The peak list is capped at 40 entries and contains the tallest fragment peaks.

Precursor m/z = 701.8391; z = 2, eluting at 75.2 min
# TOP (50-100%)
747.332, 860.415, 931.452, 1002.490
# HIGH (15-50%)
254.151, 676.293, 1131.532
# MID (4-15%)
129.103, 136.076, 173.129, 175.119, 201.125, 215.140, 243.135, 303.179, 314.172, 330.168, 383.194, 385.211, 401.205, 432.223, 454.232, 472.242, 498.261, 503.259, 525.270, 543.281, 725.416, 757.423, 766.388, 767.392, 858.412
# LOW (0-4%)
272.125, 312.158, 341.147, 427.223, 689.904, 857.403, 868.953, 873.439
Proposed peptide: ASLET[Formyl]AIADAEQR, fairly confident
Molecular formula: C57H95N17O24
Error: -7.1 ppm
Matched intensity: 34%
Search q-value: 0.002
Interpreted peaks: 175.119 [y1]; 303.179 [y2]; 432.223 [y3]; 503.259 [y4]; 873.439 [y8]; 1002.490 [y9]; 1131.532 [y10]; 401.205 [b4]; 254.151 [b3-H2O]; 383.194 [b4-H2O]; 767.392 [b8-H2O]; 312.158 [SLE-H2O internal]; 314.172 [T[Formyl]AI internal]; 330.168 [SLE internal]; 385.211 [T[Formyl]AIA internal]

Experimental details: Species sampled: Sus scrofa. Enzyme: trypsin. Instrument used: Orbitrap Fusion.